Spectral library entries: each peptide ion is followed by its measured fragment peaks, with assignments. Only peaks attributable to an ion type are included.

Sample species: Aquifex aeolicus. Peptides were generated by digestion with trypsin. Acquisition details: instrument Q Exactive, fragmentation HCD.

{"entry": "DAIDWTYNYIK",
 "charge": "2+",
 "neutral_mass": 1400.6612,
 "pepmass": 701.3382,
 "ions": [[157.1333, 57, "internal AI-CO"], [159.0763, 495, "a2"], [159.0915, 263, "immonium W"], [185.1286, 54, "internal AI"], [187.0713, 551, "b2"], [201.1232, 114, "internal ID-CO"], [229.1174, 178, "internal ID"], [250.1198, 36, "internal YN-CO"], [260.1960, 106, "y2"], [265.1188, 34, "internal TY"], [272.1612, 84, "a3"], [274.1183, 77, "internal DW-CO"], [278.1129, 123, "internal YN"], [282.1439, 47, "b3-H2O"], [300.1552, 196, "b3"], [302.1126, 86, "internal DW"], [379.1597, 94, "internal TYN"], [385.1516, 34, "internal DWT-H2O"], [391.1979, 38, "internal NYI"], [403.1619, 78, "internal DWT"], [415.1828, 150, "b4"], [423.2594, 165, "y3"], [485.7366, 29, "y7-NH3++"], [520.2775, 55, "y4-NH3"], [537.3021, 226, "y4"], [542.2246, 89, "internal TYNY"], [601.2613, 28, "b5"], [801.4121, 573, "y6"], [970.4738, 54, "y7-NH3"], [987.4936, 572, "y7"], [1084.5171, 60, "y8-H2O"], [1102.5195, 999, "y8"], [1215.6019, 113, "y9"]]}
Confidence in the match: confident, 99%

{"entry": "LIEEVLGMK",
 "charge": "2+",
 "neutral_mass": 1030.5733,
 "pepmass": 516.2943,
 "ions": [[199.1804, 799, "a2"], [215.1386, 164, "internal IE-CO"], [225.1244, 34, "internal IE-H2O"], [227.1749, 152, "b2"], [243.1337, 41, "internal IE"], [259.0928, 38, "internal EE"], [278.1524, 47, "y2"], [335.1742, 206, "y3"], [340.1517, 28, "internal EEV-H2O"], [358.1604, 60, "internal EEV"], [448.2585, 145, "y4"], [459.7544, 23, "y8++"], [485.2637, 25, "b4"], [547.3291, 97, "y5"], [676.3693, 188, "y6"], [787.4029, 87, "y7-H2O"], [805.4119, 999, "y7"], [918.4941, 164, "y8"]]}
Confidence in the match: confident, 99%

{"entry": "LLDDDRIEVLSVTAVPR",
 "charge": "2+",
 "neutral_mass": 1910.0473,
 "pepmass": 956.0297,
 "ions": [[175.1189, 172, "y1"], [255.1449, 239, "y2-NH3"], [272.1721, 243, "y2"], [371.2350, 69, "y3"], [502.1883, 71, "internal DDDR"], [543.3149, 608, "y5"], [670.4055, 742, "y12++"], [726.3849, 61, "b13-H2O++"], [727.9183, 999, "y13++"], [785.4332, 581, "y14++"], [842.5060, 77, "y8"], [941.5653, 115, "y9"], [947.0237, 114, "precursor-H2O++"], [947.5240, 207, "precursor-NH3++"], [970.4895, 111, "b8"], [1069.5654, 76, "b9"], [1070.6116, 126, "y10"], [1611.8938, 65, "a15"], [1639.8959, 241, "b15"]]}
Confidence in the match: confident, 99%

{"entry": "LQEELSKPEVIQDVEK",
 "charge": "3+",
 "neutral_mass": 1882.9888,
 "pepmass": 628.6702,
 "ions": [[183.1126, 28, "internal LS-H2O"], [198.1232, 52, "internal SK-H2O"], [199.1078, 23, "internal PE-CO"], [201.1232, 42, "internal LS"], [214.1544, 53, "a2"], [215.1384, 30, "internal EL-CO"], [216.1341, 327, "internal SK"], [225.1235, 240, "b2-NH3"], [227.1019, 55, "internal PE"], [229.1185, 20, "internal EV"], [231.0969, 56, "internal EE-CO"], [241.0823, 110, "internal EE-H2O"], [242.1496, 489, "b2"], [243.1319, 26, "internal EL"], [244.0922, 39, "internal QD"], [258.1082, 51, "internal QE"], [258.1435, 100, "y2-H2O"], [259.0923, 170, "internal EE"], [276.1543, 108, "y2"], [313.1882, 22, "internal SKP"], [326.1706, 89, "internal PEV"], [329.2184, 43, "internal LSK"], [354.1658, 73, "b3-NH3"], [357.1750, 26, "internal IQD"], [366.2025, 23, "y6++"], [371.1934, 63, "b3"], [372.1758, 82, "internal EEL"], [375.2237, 115, "y3"], [387.1507, 33, "internal QEE"], [439.2571, 27, "internal PEVI"], [459.2097, 46, "internal EELS"], [483.2097, 35, "b4-NH3"], [490.2503, 98, "y4"], [500.2360, 39, "b4"], [528.7821, 145, "y9++"], [592.8308, 116, "y10++"], [601.2886, 41, "y5-NH3"], [618.3125, 136, "y5"], [636.3442, 87, "y11++"], [682.3409, 64, "b6-H2O"], [692.8865, 138, "y12++"], [731.3931, 160, "y6"], [748.4044, 59, "y13-H2O++"], [757.4105, 143, "y13++"], [812.9207, 145, "y14-H2O++"], [821.9299, 500, "y14++"], [830.4639, 87, "y7"], [876.9580, 34, "y15-H2O++"], [877.4473, 286, "y15-NH3++"], [885.9551, 109, "y15++"], [959.5030, 61, "y8"], [1038.5457, 25, "y9-H2O"], [1056.5559, 999, "y9"], [1184.6531, 77, "y10"], [1271.6823, 87, "y11"]]}
Confidence in the match: confident, 99%